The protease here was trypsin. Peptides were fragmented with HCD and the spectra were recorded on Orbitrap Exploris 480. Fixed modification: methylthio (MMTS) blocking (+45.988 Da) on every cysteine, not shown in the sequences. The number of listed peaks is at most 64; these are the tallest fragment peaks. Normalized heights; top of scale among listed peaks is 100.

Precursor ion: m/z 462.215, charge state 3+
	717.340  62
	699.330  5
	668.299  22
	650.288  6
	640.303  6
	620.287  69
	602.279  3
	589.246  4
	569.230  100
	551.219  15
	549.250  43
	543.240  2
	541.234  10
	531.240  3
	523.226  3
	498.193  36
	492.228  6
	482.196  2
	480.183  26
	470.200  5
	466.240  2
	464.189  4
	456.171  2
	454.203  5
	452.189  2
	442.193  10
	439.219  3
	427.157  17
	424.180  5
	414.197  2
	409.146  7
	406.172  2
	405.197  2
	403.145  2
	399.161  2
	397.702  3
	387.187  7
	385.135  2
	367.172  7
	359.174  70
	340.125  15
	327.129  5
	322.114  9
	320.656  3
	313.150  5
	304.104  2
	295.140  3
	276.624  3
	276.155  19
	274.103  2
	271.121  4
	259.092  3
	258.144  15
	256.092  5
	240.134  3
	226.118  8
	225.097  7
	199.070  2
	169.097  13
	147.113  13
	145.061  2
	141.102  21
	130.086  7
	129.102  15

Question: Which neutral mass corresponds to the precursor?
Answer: 1383.623 Da, where the mass equals 3 times (m/z − 1.00728).

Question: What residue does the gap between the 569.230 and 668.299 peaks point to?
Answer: The two peaks differ by 99.069; this matches valine (V), residue mass 99.068.

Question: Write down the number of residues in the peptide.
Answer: 14 residues in total.

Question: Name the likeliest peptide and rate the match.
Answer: DSHSAAVPAGSEEK
Confidence: 99%

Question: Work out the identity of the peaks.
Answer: 129.102 is y1-H2O; 130.086 is y1-NH3; 141.102 is internal PA-CO; 145.061 is internal GS; 147.113 is y1; 169.097 is internal PA; 225.097 is internal SH; 226.118 is internal PAG; 256.092 is internal GSE-H2O; 258.144 is y2-H2O; 259.092 is internal EE; 274.103 is internal GSE; 276.155 is y2; 313.150 is internal PAGS; 322.114 is b3-H2O; 340.125 is b3; 359.174 is y7(2+); 367.172 is internal HSAA; 387.187 is y3-H2O; 399.161 is a4; 403.145 is internal GSEE; 405.197 is y3; 409.146 is b4-H2O; 427.157 is b4; 442.193 is internal PAGSE; 470.200 is a5; 480.183 is b5-H2O; 492.228 is y4; 498.193 is b5; 531.240 is y5-H2O; 541.234 is a6; 549.250 is y5; 551.219 is b6-H2O; 569.230 is b6; 602.279 is y6-H2O; 620.287 is y6; 640.303 is a7; 650.288 is b7-H2O; 668.299 is b7; 699.330 is y7-H2O; 717.340 is y7